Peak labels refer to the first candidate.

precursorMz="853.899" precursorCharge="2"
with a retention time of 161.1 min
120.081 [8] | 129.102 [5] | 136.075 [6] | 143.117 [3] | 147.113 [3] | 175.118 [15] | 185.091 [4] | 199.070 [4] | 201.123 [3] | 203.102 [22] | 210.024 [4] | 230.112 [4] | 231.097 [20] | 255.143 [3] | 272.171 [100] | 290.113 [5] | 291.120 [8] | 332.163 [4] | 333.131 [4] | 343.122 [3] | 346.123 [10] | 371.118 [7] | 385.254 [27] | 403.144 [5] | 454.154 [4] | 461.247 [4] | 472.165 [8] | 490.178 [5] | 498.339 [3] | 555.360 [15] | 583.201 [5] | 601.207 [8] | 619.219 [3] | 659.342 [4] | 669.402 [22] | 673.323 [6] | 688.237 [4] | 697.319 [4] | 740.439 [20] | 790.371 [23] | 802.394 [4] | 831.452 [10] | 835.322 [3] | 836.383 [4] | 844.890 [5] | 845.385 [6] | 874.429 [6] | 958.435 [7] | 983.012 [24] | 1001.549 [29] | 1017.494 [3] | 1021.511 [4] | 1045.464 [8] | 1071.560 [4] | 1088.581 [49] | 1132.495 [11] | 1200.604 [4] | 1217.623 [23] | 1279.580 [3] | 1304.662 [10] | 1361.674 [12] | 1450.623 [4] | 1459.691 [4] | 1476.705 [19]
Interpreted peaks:
- immonium F, 120.081
- y1, 175.118
- a2, 203.102
- b2, 231.097
- y2-NH3, 255.143
- y2, 272.171
- b3, 346.123
- y3, 385.254
- b4, 403.144
- y4, 498.339
- y5, 555.360
- y6, 669.402
- y7, 740.439
- precursor-H2O++, 844.890
- precursor-NH3++, 845.385
- y9, 1001.549
Possible identities: {"TEDGAECFNANGLIPR": 0.90}
PTMs: none
Formula: C71H111N21O26S
Calculated monoisotopic mass: 1705.7730 Da
Bonds covered: 11 of 15
Residues whose order the peaks leave open: T1-E2, A5-C7, F8-N9

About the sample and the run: Digestion was done with trypsin. The peptide ions were fragmented by HCD; the mass spectrometer was Q Exactive.